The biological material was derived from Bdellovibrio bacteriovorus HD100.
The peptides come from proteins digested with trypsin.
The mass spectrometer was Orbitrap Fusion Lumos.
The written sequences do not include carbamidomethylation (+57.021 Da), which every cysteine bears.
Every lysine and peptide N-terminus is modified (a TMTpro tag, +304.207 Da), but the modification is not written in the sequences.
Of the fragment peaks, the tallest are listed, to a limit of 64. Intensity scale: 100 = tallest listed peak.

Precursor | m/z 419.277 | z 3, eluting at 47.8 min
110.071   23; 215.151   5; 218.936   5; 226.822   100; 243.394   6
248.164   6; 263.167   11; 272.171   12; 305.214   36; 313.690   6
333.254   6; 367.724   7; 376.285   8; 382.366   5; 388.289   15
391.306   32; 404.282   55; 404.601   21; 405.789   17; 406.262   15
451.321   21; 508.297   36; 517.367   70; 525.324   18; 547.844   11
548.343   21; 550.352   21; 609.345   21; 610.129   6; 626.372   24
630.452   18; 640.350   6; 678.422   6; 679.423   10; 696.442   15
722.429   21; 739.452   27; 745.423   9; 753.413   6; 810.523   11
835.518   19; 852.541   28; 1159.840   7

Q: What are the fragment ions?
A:
b2 517.367
b1 404.282
cleaved tag 305.214
y4-NH3 508.297
y7 852.541
y6 739.452
y5 626.372
y5-NH3 609.345
y6-NH3 722.429
y7-NH3 835.518
b3 630.452
y4 525.324
y2 272.171
y4++ 263.167
a1 376.285
y5++ 313.690

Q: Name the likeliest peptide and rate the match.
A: VIITPRPR
Assignment confidence: 0.99